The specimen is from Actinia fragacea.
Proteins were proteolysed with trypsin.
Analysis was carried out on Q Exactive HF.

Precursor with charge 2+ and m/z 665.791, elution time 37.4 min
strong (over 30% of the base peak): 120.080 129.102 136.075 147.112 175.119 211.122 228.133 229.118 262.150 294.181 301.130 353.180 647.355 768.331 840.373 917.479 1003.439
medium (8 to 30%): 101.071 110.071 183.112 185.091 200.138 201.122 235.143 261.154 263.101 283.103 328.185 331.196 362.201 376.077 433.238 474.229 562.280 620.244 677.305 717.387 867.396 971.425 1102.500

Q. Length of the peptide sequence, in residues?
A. 11 residues in total.

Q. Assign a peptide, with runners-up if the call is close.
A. EGNYVYMPDSR (high, 99%)

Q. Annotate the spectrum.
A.
136.08  Y immonium
175.12  y1
262.15  y2
283.10  b3-H2O
474.23  y4
768.33  y6
867.40  y7

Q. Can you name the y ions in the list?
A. y1, y2, y4, y6 and y7.

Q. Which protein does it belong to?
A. RNA helicase (LOC116298609, A0A6P8I6L8, Actinia tenebrosa), residues 1070 to 1080.

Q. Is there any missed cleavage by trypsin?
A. None were missed.

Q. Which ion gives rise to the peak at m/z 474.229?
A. Identity of m/z 474.229: y4 - the last 4 residues (PDSR), charge 1+.